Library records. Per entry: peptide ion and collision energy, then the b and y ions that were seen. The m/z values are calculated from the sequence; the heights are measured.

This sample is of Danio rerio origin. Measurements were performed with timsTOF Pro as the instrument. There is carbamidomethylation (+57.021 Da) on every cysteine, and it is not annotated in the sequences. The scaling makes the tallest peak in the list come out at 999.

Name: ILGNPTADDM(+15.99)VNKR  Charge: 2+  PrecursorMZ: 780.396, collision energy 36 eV
<pre>
398.240:999 b4+
284.197:847 b3+
303.214:779 y2+
495.293:694 b5+
778.388:677 y6+
782.404:660 b8+
516.325:610 y4+
1065.499:525 y9+
417.257:423 y3+
1162.552:372 y10+
596.340:203 b6+
663.361:186 y5+
964.452:169 y8+
893.415:152 y7+
897.431:152 b9+
</pre>

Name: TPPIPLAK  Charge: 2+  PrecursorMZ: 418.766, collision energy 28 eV
<pre>
428.287:999 y4+
638.424:139 y6+
541.371:138 y5+
331.234:127 y3+
218.150:119 y2+
409.245:71 b4+
735.476:65 y7+
296.160:56 b3+
506.297:44 b5+
</pre>

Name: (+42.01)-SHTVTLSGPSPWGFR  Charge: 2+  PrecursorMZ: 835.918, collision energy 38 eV
<pre>
267.109:999 b2+
379.209:971 y3+
368.156:788 b3+
990.479:520 y9+
568.273:478 b5+
565.288:366 y4+
467.225:352 b4+
749.373:338 y6+
768.389:338 b7+
1103.563:324 y10+
903.447:253 y8+
846.426:183 y7+
681.357:155 b6+
322.187:141 y2+
662.341:141 y5+
1009.495:141 b10+
1204.611:127 y11+
1404.727:127 y13+
</pre>

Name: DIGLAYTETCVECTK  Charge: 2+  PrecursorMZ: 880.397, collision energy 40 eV
<pre>
286.140:999 b3+
1127.471:648 y9+
399.224:618 b4+
470.261:560 b5+
796.333:427 y6+
537.234:375 y4+
897.380:320 y7+
1026.423:297 y8+
408.191:260 y3+
633.324:219 b6+
636.302:210 y5+
229.118:169 b2+
1361.571:137 y11+
734.372:121 b7+
248.160:102 y2+
1290.534:77 y10+
863.415:60 b8+
1352.604:46 b12+
1124.493:40 b10+
1223.561:34 b11+
1474.655:28 y12+
1531.677:22 y13+
964.462:19 b9+
</pre>

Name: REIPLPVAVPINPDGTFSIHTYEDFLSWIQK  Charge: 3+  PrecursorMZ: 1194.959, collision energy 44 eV
<pre>
774.451:999 y6+
609.372:744 b5+
909.001:584 b17++
399.235:574 b3+
1036.546:500 y8+
574.335:436 y4+
1128.113:436 b21++
536.829:425 b10++
275.171:404 y2+
388.255:393 y3+
661.367:361 y5+
783.883:276 y12++
883.941:266 y14++
1036.510:234 y17++
975.599:202 b9+
1185.735:96 b11+
</pre>

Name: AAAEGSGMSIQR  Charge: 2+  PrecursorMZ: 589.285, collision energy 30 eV
<pre>
835.409:999 y8+
964.452:251 y9+
343.161:246 b4+
503.294:246 y4+
544.236:209 b7+
778.388:173 y7+
416.262:162 y3+
634.334:157 y5+
675.277:152 b8+
400.183:144 b5+
303.178:118 y2+
691.356:115 y6+
1035.489:110 y10+
875.393:63 b10+
487.215:55 b6+
1106.526:29 y11+
</pre>

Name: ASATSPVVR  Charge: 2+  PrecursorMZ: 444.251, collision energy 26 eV
<pre>
658.388:999 y6+
557.341:726 y5+
470.309:666 y4+
729.425:657 y7+
274.187:121 y2+
373.256:85 y3+
816.457:82 y8+
418.193:37 b5+
331.161:11 b4+
</pre>

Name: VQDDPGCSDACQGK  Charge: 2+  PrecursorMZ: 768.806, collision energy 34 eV
<pre>
458.188:999 b4+
492.223:609 y4+
765.320:569 y7+
228.134:560 b2+
563.261:520 y5+
1309.478:439 y12+
678.288:390 y6+
343.161:382 b3+
859.325:374 b8+
772.293:366 b7+
1194.451:349 y11+
982.372:325 y9+
612.262:309 b6+
1079.424:284 y10+
332.193:260 y3+
925.350:219 y8+
974.352:146 b9+
1045.389:97 b10+
</pre>

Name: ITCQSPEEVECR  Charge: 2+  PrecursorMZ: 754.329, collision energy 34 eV
<pre>
590.260:999 b5+
464.192:632 y3+
918.399:563 y7+
563.261:487 y4+
503.228:461 b4+
375.170:411 b3+
1005.431:367 y8+
821.346:310 y6+
215.139:278 b2+
1133.489:272 y9+
692.303:234 y5+
335.150:190 y2+
945.398:139 b8+
1044.467:133 b9+
1293.520:126 y10+
</pre>

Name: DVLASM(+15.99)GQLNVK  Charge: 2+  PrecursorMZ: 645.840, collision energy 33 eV
<pre>
892.456:999 y8+
658.388:559 y6+
360.224:358 y3+
601.367:348 y5+
328.187:342 b3+
931.455:310 b9+
963.493:310 y9+
215.103:282 b2+
805.424:282 y7+
473.308:250 y4+
690.313:195 b7+
1076.577:168 y10+
633.291:157 b6+
486.256:147 b5+
399.224:130 b4+
818.371:119 b8+
246.181:65 y2+
1045.498:60 b10+
</pre>

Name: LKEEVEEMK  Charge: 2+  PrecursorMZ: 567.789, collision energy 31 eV
<pre>
728.383:999 b6+
1021.487:854 y8+
278.153:680 y2+
764.349:680 y6+
242.186:579 b2+
893.392:565 y7+
599.340:550 b5+
536.238:521 y4+
371.229:507 b3+
407.196:492 y3+
635.307:492 y5+
857.425:261 b7+
500.271:159 b4+
</pre>

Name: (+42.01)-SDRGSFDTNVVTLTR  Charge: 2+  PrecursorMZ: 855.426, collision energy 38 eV
<pre>
807.327:999 b7+
401.178:782 b3+
589.367:684 y5+
458.199:510 b4+
490.298:510 y4+
903.526:445 y8+
545.231:337 b5+
802.478:261 y7+
1535.734:250 b14+
1018.553:228 y9+
908.374:217 b8+
1121.486:141 b10+
1022.417:109 b9+
1220.554:109 b11+
1165.621:98 y10+
</pre>